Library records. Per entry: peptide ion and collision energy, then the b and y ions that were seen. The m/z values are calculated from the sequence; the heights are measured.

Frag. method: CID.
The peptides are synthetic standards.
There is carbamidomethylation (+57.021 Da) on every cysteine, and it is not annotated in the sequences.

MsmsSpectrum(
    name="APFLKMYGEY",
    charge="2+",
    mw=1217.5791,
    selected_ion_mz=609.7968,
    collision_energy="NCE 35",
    peak_list=[(182.081,0.21,"y1"),(279.176,0.01,"b5^2"),(311.124,0.03,"y2"),(316.166,0.19,"b3"),(368.145,0.11,"y3"),(426.228,0.01,"b7^2"),(429.250,0.23,"b4"),(452.218,0.01,"y7^2"),(454.739,0.04,"b8^2"),(525.752,0.34,"y8^2"),(531.209,0.13,"y4"),(557.345,0.15,"b5"),(574.278,1.00,"y9^2"),(662.249,0.12,"y5"),(688.385,0.14,"b6"),(790.344,0.65,"y6"),(851.448,0.39,"b7"),(903.428,0.37,"y7"),(908.470,0.15,"b8"),(1037.512,0.61,"b9"),(1050.496,0.51,"y8"),(1147.549,0.02,"y9")]
)

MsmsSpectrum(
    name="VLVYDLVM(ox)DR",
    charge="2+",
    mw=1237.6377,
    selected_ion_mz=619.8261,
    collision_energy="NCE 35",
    peak_list=[(175.119,0.01,"y1"),(213.160,0.26,"b2"),(290.146,0.08,"y2"),(312.228,0.24,"b3"),(437.181,0.29,"y3"),(464.216,0.02,"y7^2"),(475.292,0.11,"b4"),(513.750,0.38,"y8^2"),(536.250,0.32,"y4"),(590.318,0.11,"b5"),(649.334,0.16,"y5"),(703.403,0.17,"b6"),(764.361,0.49,"y6"),(802.471,0.17,"b7"),(927.424,1.00,"y7"),(949.506,0.08,"b8"),(1026.492,0.82,"y8"),(1064.533,0.04,"b9"),(1139.577,0.02,"y9")]
)

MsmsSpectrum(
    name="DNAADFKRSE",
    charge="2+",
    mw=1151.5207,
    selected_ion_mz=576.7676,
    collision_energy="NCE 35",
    peak_list=[(230.077,0.31,"b2"),(235.092,0.03,"y2"),(301.114,0.25,"b3"),(333.682,0.12,"y5^2"),(372.151,0.09,"b4"),(391.194,0.33,"y3"),(391.196,0.33,"y6^2"),(426.714,0.20,"y7^2"),(459.725,0.09,"b8^2"),(462.233,0.52,"y8^2"),(487.178,0.10,"b5"),(503.241,0.07,"b9^2"),(519.254,1.00,"y9^2"),(519.289,1.00,"y4"),(634.247,0.06,"b6"),(666.357,0.61,"y5"),(762.342,0.01,"b7"),(781.384,0.62,"y6"),(852.421,0.51,"y7"),(918.443,0.02,"b8"),(923.458,0.16,"y8"),(1005.475,0.01,"b9"),(1037.501,0.01,"y9")]
)

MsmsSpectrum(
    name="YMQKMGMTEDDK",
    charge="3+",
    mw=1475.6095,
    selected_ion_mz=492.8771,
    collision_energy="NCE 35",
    peak_list=[(147.113,0.02,"y1"),(189.087,0.01,"y3^2"),(253.608,0.01,"y4^2"),(262.140,0.26,"y2"),(276.136,0.01,"b4^2"),(295.111,0.19,"b2"),(304.132,0.04,"y5^2"),(341.656,0.01,"b5^2"),(369.652,0.03,"y6^2"),(370.167,0.03,"b6^2"),(377.167,0.03,"y3"),(398.163,0.03,"y7^2"),(423.170,0.05,"b3"),(435.687,0.04,"b7^2"),(463.683,0.04,"y8^2"),(486.211,0.01,"b8^2"),(506.209,0.04,"y4"),(527.731,0.14,"y9^2"),(550.732,0.01,"b9^2"),(551.265,0.02,"b4"),(591.760,1.00,"y10^2"),(607.257,0.12,"y5"),(608.246,0.34,"b10^2"),(657.280,0.41,"y11^2"),(665.759,0.03,"b11^2"),(682.305,0.02,"b5"),(738.297,0.02,"y6"),(739.327,0.03,"b6"),(795.319,0.04,"y7"),(870.367,0.02,"b7"),(926.359,0.02,"y8"),(971.415,0.01,"b8"),(1054.454,0.01,"y9"),(1100.457,0.01,"b9"),(1215.484,0.01,"b10")]
)

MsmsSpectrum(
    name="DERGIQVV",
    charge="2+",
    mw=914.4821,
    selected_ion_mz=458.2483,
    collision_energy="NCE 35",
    peak_list=[(217.155,0.14,"y2"),(245.077,0.01,"b2"),(286.145,0.01,"b5^2"),(336.214,0.01,"y6^2"),(345.213,0.09,"y3"),(350.175,0.07,"b6^2"),(399.709,1.00,"b7^2"),(400.735,0.04,"y7^2"),(401.178,0.04,"b3"),(458.199,0.01,"b4"),(458.297,0.01,"y4"),(515.319,0.01,"y5"),(571.283,0.13,"b5"),(671.420,0.02,"y6"),(699.342,0.33,"b6"),(798.410,0.25,"b7"),(800.462,0.01,"y7")]
)

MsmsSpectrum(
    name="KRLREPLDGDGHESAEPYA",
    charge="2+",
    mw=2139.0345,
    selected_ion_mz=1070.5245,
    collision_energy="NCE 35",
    peak_list=[(350.171,0.02,"y3"),(398.287,0.01,"b3"),(479.214,0.01,"y4"),(533.312,0.01,"b9^2"),(538.220,0.01,"y10^2"),(554.389,0.08,"b4"),(590.825,0.01,"b10^2"),(619.336,0.01,"b11^2"),(624.244,0.01,"y12^2"),(637.283,0.02,"y6"),(683.431,0.03,"b5"),(687.865,0.02,"b12^2"),(729.313,0.01,"y14^2"),(752.387,0.08,"b13^2"),(766.325,0.05,"y7"),(780.484,0.01,"b6"),(793.834,0.01,"y15^2"),(831.421,0.03,"b15^2"),(893.568,0.03,"b7"),(895.943,0.43,"b16^2"),(903.384,0.03,"y8"),(928.427,0.01,"y17^2"),(944.469,0.01,"b17^2"),(960.406,0.42,"y9"),(1006.477,0.07,"y18^2"),(1008.595,1.00,"b8"),(1026.001,0.06,"b18^2"),(1065.616,0.01,"b9"),(1075.433,0.01,"y10"),(1132.454,0.64,"y11"),(1180.643,0.34,"b10"),(1237.665,0.01,"b11"),(1247.481,0.01,"y12"),(1360.565,0.01,"y13"),(1374.724,0.01,"b12"),(1457.618,0.05,"y14"),(1503.766,0.01,"b13"),(1586.661,0.01,"y15"),(1590.798,0.01,"b14"),(1661.835,0.01,"b15"),(1742.762,0.01,"y16"),(1790.878,0.01,"b16"),(1855.846,0.01,"y17")]
)

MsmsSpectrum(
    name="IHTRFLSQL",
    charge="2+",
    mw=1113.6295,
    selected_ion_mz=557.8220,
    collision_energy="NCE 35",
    peak_list=[(251.150,0.39,"b2"),(260.160,0.04,"y2"),(328.187,0.01,"b5^2"),(347.193,0.12,"y3"),(352.198,0.04,"b3"),(382.227,0.01,"y6^2"),(384.729,0.05,"b6^2"),(428.245,0.06,"b7^2"),(460.277,0.04,"y4"),(492.275,1.00,"b8^2"),(501.280,0.47,"y8^2"),(508.299,0.07,"b4"),(607.345,0.03,"y5"),(655.367,0.07,"b5"),(763.446,0.09,"y6"),(768.452,0.40,"b6"),(855.484,0.09,"b7"),(864.494,0.62,"y7"),(983.542,0.05,"b8"),(1001.553,0.01,"y8")]
)

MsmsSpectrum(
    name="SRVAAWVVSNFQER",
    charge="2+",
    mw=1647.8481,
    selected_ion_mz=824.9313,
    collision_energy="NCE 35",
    peak_list=[(244.140,0.08,"b2"),(304.162,0.08,"y2"),(343.209,0.09,"b3"),(385.719,0.04,"b7^2"),(414.246,0.11,"b4"),(432.220,0.06,"y3"),(435.253,0.03,"b8^2"),(440.220,0.08,"y7^2"),(485.283,0.18,"b5"),(489.754,0.03,"y8^2"),(535.791,0.03,"b10^2"),(579.289,0.23,"y4"),(609.325,0.13,"b11^2"),(618.312,0.03,"y10^2"),(671.362,0.37,"b6"),(673.354,0.04,"b12^2"),(693.331,0.28,"y5"),(703.365,0.04,"y12^2"),(737.875,0.05,"b13^2"),(770.431,0.77,"b7"),(780.363,1.00,"y6"),(781.415,0.43,"y13^2"),(869.499,0.71,"b8"),(879.432,0.83,"y7"),(956.531,0.18,"b9"),(978.500,0.85,"y8"),(1070.574,0.40,"b10"),(1164.580,0.72,"y9"),(1217.643,0.17,"b11"),(1235.617,0.42,"y10"),(1306.654,0.43,"y11"),(1345.701,0.25,"b12"),(1405.722,0.56,"y12"),(1474.744,0.69,"b13"),(1561.823,0.01,"y13")]
)

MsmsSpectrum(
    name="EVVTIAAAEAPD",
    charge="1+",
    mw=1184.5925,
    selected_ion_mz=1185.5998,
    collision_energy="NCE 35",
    peak_list=[(429.234,0.01,"b4"),(542.318,0.01,"b5"),(573.251,0.01,"y6"),(613.356,0.03,"b6"),(644.289,0.01,"y7"),(684.393,0.05,"b7"),(755.430,0.10,"b8"),(757.373,0.01,"y8"),(858.420,0.01,"y9"),(884.472,0.29,"b9"),(955.509,1.00,"b10"),(1052.562,0.02,"b11"),(1056.557,0.01,"y11")]
)

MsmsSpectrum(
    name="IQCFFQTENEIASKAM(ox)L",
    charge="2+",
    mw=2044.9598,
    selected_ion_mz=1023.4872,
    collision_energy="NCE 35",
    peak_list=[(350.174,0.12,"y3"),(402.181,0.12,"b3"),(478.269,0.34,"y4"),(549.249,0.07,"b4"),(561.279,0.01,"y10^2"),(565.301,0.69,"y5"),(636.339,1.00,"y6"),(696.317,0.15,"b5"),(749.366,0.43,"y13^2"),(749.423,0.43,"y7"),(822.901,0.03,"y14^2"),(824.376,0.26,"b6"),(848.904,0.02,"b14^2"),(878.465,0.19,"y8"),(884.422,0.25,"b15^2"),(902.916,0.46,"y15^2"),(925.424,0.18,"b7"),(957.940,0.51,"b16^2"),(966.945,0.15,"y16^2"),(992.508,0.61,"y9"),(1054.466,0.12,"b8"),(1121.551,0.33,"y10"),(1168.509,0.10,"b9"),(1222.598,0.81,"y11"),(1297.552,0.34,"b10"),(1350.657,0.42,"y12"),(1410.636,0.52,"b11"),(1481.673,0.39,"b12"),(1497.725,0.37,"y13"),(1568.705,0.14,"b13"),(1644.794,0.18,"y14"),(1696.800,0.15,"b14"),(1767.837,0.27,"b15"),(1804.824,0.19,"y15")]
)

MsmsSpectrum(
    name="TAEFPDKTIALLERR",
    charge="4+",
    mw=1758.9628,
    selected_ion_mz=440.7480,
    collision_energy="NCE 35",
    peak_list=[(154.092,0.01,"y3^3"),(166.114,0.03,"y2^2"),(173.092,0.07,"b2"),(175.119,0.01,"y1"),(191.787,0.01,"y4^3"),(229.482,0.01,"y5^3"),(253.161,0.01,"y6^3"),(287.177,0.01,"y4^2"),(290.855,0.01,"y7^3"),(302.135,0.01,"b3"),(324.538,0.01,"y8^3"),(331.220,0.01,"y2"),(343.719,0.01,"y5^2"),(367.236,0.03,"y9^3"),(379.238,0.05,"y6^2"),(395.193,0.01,"b7^2"),(435.780,0.02,"y7^2"),(437.930,0.01,"y11^3"),(445.716,0.01,"b8^2"),(449.203,0.01,"b4"),(460.263,0.01,"y3"),(486.303,0.05,"y8^2"),(486.952,0.33,"y12^3"),(502.258,0.01,"b9^2"),(529.291,0.01,"b14^3"),(529.967,1.00,"y13^3"),(537.777,0.01,"b10^2"),(546.256,0.01,"b5"),(550.351,0.04,"y9^2"),(553.646,0.58,"y14^3"),(573.347,0.01,"y4"),(594.319,0.01,"b11^2"),(607.864,0.02,"y10^2"),(656.391,0.13,"y11^2"),(661.283,0.01,"b6"),(686.431,0.01,"y5"),(715.382,0.01,"b13^2"),(729.925,0.02,"y12^2"),(789.378,0.01,"b7"),(794.446,0.01,"y13^2"),(870.552,0.01,"y7"),(890.425,0.01,"b8"),(1003.509,0.01,"b9"),(1074.547,0.01,"b10"),(1187.631,0.01,"b11"),(1311.774,0.01,"y11")]
)

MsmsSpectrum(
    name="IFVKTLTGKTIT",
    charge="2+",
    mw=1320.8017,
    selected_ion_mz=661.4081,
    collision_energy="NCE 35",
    peak_list=[(233.150,0.22,"y2"),(261.160,0.29,"b2"),(334.197,0.02,"y3"),(360.228,0.11,"b3"),(367.226,0.01,"y7^2"),(402.255,0.01,"b7^2"),(462.292,0.05,"y4"),(481.798,0.06,"y9^2"),(488.323,0.05,"b4"),(494.813,0.05,"b9^2"),(519.314,0.13,"y5"),(531.332,0.21,"y10^2"),(545.337,0.34,"b10^2"),(589.371,0.11,"b5"),(601.879,1.00,"b11^2"),(604.866,0.10,"y11^2"),(620.361,0.17,"y6"),(702.455,0.17,"b6"),(733.445,0.13,"y7"),(803.503,0.24,"b7"),(834.493,0.32,"y8"),(860.524,0.06,"b8"),(962.588,0.16,"y9"),(988.619,0.38,"b9"),(1061.656,0.12,"y10"),(1089.667,0.13,"b10"),(1202.751,0.02,"b11"),(1208.725,0.01,"y11")]
)

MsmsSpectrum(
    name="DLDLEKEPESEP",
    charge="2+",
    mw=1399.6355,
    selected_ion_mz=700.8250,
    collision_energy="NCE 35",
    peak_list=[(229.118,0.04,"b2"),(245.113,0.02,"y2"),(332.145,0.02,"y3"),(344.145,0.15,"b3"),(408.193,0.01,"y7^2"),(457.229,0.11,"b4"),(461.188,0.02,"y4"),(470.735,0.01,"b8^2"),(529.256,0.01,"y9^2"),(535.256,0.03,"b9^2"),(558.241,0.39,"y5"),(578.772,0.04,"b10^2"),(586.272,0.30,"b5"),(643.293,0.82,"b11^2"),(643.312,0.82,"y11^2"),(687.283,0.16,"y6"),(714.367,0.05,"b6"),(815.378,0.24,"y7"),(843.409,0.47,"b7"),(940.462,0.03,"b8"),(944.421,0.25,"y8"),(1057.505,0.09,"y9"),(1069.505,0.14,"b9"),(1156.537,0.18,"b10"),(1172.532,0.06,"y10"),(1285.579,1.00,"b11"),(1285.616,1.00,"y11")]
)

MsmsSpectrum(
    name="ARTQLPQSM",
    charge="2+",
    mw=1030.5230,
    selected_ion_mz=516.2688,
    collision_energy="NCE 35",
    peak_list=[(150.058,0.02,"y1"),(228.146,0.02,"b2"),(229.130,0.01,"b4^2"),(237.090,0.14,"y2"),(285.672,0.01,"b5^2"),(329.193,0.01,"b3"),(334.198,0.01,"b6^2"),(365.149,0.01,"y3"),(398.227,0.04,"b7^2"),(441.743,0.38,"b8^2"),(457.252,0.08,"b4"),(462.202,0.97,"y4"),(480.750,0.01,"y8^2"),(570.336,1.00,"b5"),(575.286,0.07,"y5"),(667.389,0.02,"b6"),(703.344,0.01,"y6"),(795.447,0.28,"b7"),(804.392,0.05,"y7"),(882.479,0.07,"b8"),(960.493,0.01,"y8")]
)